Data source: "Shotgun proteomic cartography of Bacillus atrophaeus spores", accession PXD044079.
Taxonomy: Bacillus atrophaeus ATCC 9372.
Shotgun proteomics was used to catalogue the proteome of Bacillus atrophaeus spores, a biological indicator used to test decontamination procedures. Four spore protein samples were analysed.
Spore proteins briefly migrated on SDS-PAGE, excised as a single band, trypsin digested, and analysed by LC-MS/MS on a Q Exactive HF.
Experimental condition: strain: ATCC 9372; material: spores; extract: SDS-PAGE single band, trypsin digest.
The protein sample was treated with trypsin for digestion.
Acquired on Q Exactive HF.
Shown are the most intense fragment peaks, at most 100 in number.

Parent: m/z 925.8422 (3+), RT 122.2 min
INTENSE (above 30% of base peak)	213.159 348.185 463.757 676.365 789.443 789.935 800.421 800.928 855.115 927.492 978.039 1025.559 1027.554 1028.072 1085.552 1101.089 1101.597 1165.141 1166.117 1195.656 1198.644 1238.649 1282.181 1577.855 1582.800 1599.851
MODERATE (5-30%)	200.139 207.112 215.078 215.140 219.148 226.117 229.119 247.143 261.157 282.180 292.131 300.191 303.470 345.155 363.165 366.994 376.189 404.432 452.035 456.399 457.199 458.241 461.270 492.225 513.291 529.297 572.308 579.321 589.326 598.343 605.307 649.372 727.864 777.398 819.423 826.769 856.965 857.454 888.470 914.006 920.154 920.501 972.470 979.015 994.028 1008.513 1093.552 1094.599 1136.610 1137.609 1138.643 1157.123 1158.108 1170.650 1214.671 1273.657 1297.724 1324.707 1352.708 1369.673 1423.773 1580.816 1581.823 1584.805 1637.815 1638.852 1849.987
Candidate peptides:
#1 LVSFGAFVEILPGVEGLVHISQISNK + a sodium ion in place of a proton (+21.982 Da) (site open)	90%
Taxon: Bacillus atrophaeus
Marked peaks: 261.157 = y2 +NK | 348.185 = y3 +S | 461.270 = y4 +I | 589.326 = y5 +Q | 676.365 = y6 +S | 789.443 = y7 +I | 463.757 = y8²⁺ +H | 1025.559 = y9 +V | 513.291 = y9²⁺ | 1138.643 = y10 +L | 1195.656 = y11 +G | 598.343 = y11²⁺ | 1324.707 = y12 +E | 1423.773 = y13 +V | 1577.855 = y15 +PG | 978.039 = y18²⁺ +E[Cation:Na]IL | 1027.554 = y19²⁺ +V | 1101.089 = y20²⁺ +F | 1136.610 = y21²⁺ +A | 1165.141 = y22²⁺ +G | 1238.649 = y23²⁺ +F | 1282.181 = y24²⁺ +S | 855.115 = y24³⁺ | 213.159 = b2 +LV | 300.191 = b3 +S | 972.470 = b9 | 1085.552 = b10 +I | 1198.644 = b11 +L | 1352.708 = b13 +PG | 1580.816 = b15 +VE | 1637.815 = b16 +G | 1849.987 = b18 +LV | 994.028 = b19²⁺ +H | 1158.108 = b22²⁺ +ISQ | 1214.671 = b23²⁺ +I | 572.308 = y5-NH3 | 1273.657 = y24-NH3²⁺ | 282.180 = b3-H2O | 1170.650 = a11 | 920.154 = precursor-NH3³⁺ | 219.148 = internal FV-CO | 247.143 = internal FV | 363.165 = internal SFGA | 1101.597 = y20²⁺+i | 1581.823 = b15+i